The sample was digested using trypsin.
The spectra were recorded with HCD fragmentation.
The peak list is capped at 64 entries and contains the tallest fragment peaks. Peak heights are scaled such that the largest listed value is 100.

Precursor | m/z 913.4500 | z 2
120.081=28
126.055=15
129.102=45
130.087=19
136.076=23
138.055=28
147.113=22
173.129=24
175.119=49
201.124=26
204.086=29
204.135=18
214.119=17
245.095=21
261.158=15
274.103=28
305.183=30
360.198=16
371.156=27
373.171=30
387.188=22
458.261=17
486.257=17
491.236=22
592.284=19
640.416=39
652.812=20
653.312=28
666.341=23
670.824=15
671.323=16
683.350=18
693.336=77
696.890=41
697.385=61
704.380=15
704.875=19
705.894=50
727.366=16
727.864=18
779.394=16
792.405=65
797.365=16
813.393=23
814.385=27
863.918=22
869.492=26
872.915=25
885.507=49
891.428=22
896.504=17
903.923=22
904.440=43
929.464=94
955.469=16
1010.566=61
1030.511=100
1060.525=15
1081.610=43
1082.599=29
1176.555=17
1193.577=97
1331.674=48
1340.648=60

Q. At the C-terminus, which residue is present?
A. R = arginine.

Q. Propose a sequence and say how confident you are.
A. VTGDLFYTHVTTMGQR
Confidence: 0.99

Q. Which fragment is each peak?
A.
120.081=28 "imm(F)"
126.055=15 "n/a"
129.102=45 "n/a"
130.087=19 "n/a"
136.076=23 "imm(Y)"
138.055=28 "n/a"
147.113=22 "n/a"
173.129=24 "a2+"
175.119=49 "y1+"
201.124=26 "b2+"
204.086=29 "n/a"
204.135=18 "n/a"
214.119=17 "n/a"
245.095=21 "n/a"
261.158=15 "LF internal"
274.103=28 "TGD internal"
305.183=30 "n/a"
360.198=16 "y3+"
371.156=27 "n/a"
373.171=30 "b4+"
387.188=22 "TGDL internal"
458.261=17 "a5+"
486.257=17 "b5+"
491.236=22 "y4+"
592.284=19 "y5+"
640.416=39 "n/a"
652.812=20 "n/a"
653.312=28 "n/a"
666.341=23 "n/a"
670.824=15 "y11++"
671.323=16 "y11++ isotope"
683.350=18 "n/a"
693.336=77 "y6+"
696.890=41 "n/a"
697.385=61 "n/a"
704.380=15 "n/a"
704.875=19 "n/a"
705.894=50 "n/a"
727.366=16 "y12++"
727.864=18 "y12++ isotope"
779.394=16 "n/a"
792.405=65 "y7+"
797.365=16 "n/a"
813.393=23 "y14++"
814.385=27 "n/a"
863.918=22 "y15++"
869.492=26 "n/a"
872.915=25 "n/a"
885.507=49 "n/a"
891.428=22 "n/a"
896.504=17 "n/a"
903.923=22 "n/a"
904.440=43 "p-H2O++"
929.464=94 "y8+"
955.469=16 "n/a"
1010.566=61 "n/a"
1030.511=100 "y9+"
1060.525=15 "n/a"
1081.610=43 "n/a"
1082.599=29 "n/a"
1176.555=17 "y10-NH3+"
1193.577=97 "y10+"
1331.674=48 "n/a"
1340.648=60 "y11+"